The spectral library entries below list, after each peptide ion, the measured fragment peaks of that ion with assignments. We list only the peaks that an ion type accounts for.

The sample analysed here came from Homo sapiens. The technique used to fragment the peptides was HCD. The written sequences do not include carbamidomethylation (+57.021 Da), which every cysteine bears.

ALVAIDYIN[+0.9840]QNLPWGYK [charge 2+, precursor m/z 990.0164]
130.086[25] [y1-NH3]
136.075[35] [immonium Y]
147.113[73] [y1]
157.133[248] [a2]
171.113[41] [internal VA]
185.129[431] [b2]
277.156[33] [internal YI]
284.197[712] [b3]
300.156[44] [internal AID]
310.179[47] [y2]
355.235[506] [b4]
367.197[170] [y3]
392.181[46] [internal IDY]
399.223[53] [internal VAID]
468.321[43] [b5]
553.277[32] [y4]
583.347[51] [b6]
650.329[1000] [y5]
746.401[64] [b7]
763.409[54] [y6]
877.453[173] [y7]
1005.518[162] [y8]
1120.543[717] [y9]
1233.632[337] [y10]
1396.698[135] [y11]
1511.713[375] [y12]
1624.788[63] [y13]
1625.806[119] [y13 M+1]
1695.823[69] [y14]
Estimated confidence: confident, 98%

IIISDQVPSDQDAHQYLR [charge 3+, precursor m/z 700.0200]
136.076[53] [immonium Y]
173.128[22] [internal IS-CO]
175.119[93] [y1]
199.181[644] [a2]
201.123[99] [internal IS]
203.066[42] [internal SD]
227.176[488] [b2]
244.093[130] [internal DQ]
300.121[38] [internal PSD]
313.114[45] [internal SDQ-H2O]
331.125[280] [internal SDQ]
340.260[23] [b3]
343.161[22] [internal DQV]
430.194[154] [internal SDQV]
444.208[114] [internal ISDQ]
451.267[90] [y3]
507.246[26] [y8-NH3++]
543.204[23] [internal PSDQD]
573.270[21] [y9++]
579.321[134] [y4]
616.784[75] [y10++]
656.305[22] [y11-H2O++]
656.805[63] [y11-NH3++]
665.313[1000] [y11++]
714.847[167] [y12++]
716.387[112] [y5]
770.360[86] [y13-NH3++]
787.419[151] [y6]
836.380[26] [y14++]
879.906[124] [y15++]
902.442[72] [y7]
936.444[102] [y16++]
1030.506[109] [y8]
1145.522[41] [y9]
1232.562[57] [y10]
1311.614[22] [y11-H2O]
1329.619[943] [y11]
Estimated confidence: fairly confident, 90%